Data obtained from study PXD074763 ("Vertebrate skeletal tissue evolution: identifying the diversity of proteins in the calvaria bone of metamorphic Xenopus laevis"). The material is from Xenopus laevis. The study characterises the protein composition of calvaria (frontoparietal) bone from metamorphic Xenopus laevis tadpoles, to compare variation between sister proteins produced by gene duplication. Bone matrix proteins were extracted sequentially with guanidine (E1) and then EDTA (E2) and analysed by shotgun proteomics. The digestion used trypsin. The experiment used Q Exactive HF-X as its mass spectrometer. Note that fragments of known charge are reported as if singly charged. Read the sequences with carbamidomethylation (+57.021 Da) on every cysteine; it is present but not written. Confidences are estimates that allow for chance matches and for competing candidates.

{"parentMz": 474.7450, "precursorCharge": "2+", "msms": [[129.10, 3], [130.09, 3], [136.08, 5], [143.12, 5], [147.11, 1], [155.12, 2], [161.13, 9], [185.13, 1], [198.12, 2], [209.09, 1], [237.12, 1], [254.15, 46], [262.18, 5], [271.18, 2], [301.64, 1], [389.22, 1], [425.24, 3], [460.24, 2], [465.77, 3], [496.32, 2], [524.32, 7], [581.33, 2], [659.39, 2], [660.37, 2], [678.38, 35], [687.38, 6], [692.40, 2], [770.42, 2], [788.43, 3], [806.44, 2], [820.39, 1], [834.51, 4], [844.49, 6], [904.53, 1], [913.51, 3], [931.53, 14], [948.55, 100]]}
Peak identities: 130.09 (y1-NH3), 129.10 (y1-H2O), 460.24 (y4), 198.12 (b2-H2O), 820.39 (y7), 147.11 (y1)
Top candidate: KSCIPTDK - tentative
Measured neutral mass: 947.475 Da